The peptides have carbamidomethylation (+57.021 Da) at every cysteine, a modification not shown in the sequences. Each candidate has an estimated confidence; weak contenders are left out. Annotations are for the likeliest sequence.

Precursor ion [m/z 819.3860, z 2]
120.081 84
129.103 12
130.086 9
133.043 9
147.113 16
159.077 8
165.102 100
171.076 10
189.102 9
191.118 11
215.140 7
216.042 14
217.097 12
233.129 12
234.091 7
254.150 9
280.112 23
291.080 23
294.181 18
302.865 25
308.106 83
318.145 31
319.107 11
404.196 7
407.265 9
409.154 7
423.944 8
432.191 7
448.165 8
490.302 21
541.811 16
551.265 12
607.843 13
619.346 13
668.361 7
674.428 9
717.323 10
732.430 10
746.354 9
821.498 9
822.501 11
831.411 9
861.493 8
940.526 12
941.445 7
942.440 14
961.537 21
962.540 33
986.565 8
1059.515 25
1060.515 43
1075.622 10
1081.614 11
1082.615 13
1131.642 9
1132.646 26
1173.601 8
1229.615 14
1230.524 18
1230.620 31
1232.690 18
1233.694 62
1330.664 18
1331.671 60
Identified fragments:
- y(1), 147.113
- y(2), 294.181
- y(3), 407.265
- y(5), 717.323
- y(8), 1059.515
- y(10), 1229.615
- y(11), 1330.664
- b(2), 308.106
- b(3), 409.154
- y(1)-H2O, 129.103
- y(1)-NH3, 130.086
- y(4)-H3PO4, 490.302
- y(5)-H3PO4, 619.346
- y(6)-H3PO4, 732.430
- y(7)-NH3, 941.445
- y(8)-H3PO4, 961.537
- y(10)-H3PO4, 1131.642
- y(11)-H3PO4, 1232.690
- b(4)-H2O, 448.165
- a(2), 280.112
- internal CTG, 319.107
- internal CTGL, 432.191
- F immonium, 120.081
- C(cam) immonium, 133.043
Matches:
  FCTGLTQIET(+79.97)LFK 0.99
PTMs: phosphorylation on T10
Chemical formula: C71H113N16O24PS
Error: +0.2 ppm
Matched intensity: 38%
Bonds covered: 7 of 12
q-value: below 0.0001
Source protein: Creatine kinase B-type (CKB, P12277)
Position in protein: 253-265
Neutral mass: 1636.757 Da

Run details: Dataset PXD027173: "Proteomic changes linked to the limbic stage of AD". Species of origin: Homo sapiens. Postmortem brain regions affected in the limbic stage of Alzheimer's disease (Braak III-IV) were compared with control brains by global proteomics, acetylation stoichiometry and phosphoproteomics. The regions are total hippocampus, CA1, entorhinal cortex and perirhinal cortex. Only 7 runs are deposited here, all from Alzheimer's disease tissue, mostly phosphoproteome runs. Experimental condition: material: brain tissue, entorhinal cortex; clinical group: Alzheimer's disease (Braak stage III-IV); extract: Fe(III)-IMAC phosphopeptide enrichment. Proteolysis: trypsin. MS/MS on Q Exactive HF, fragmentation by HCD.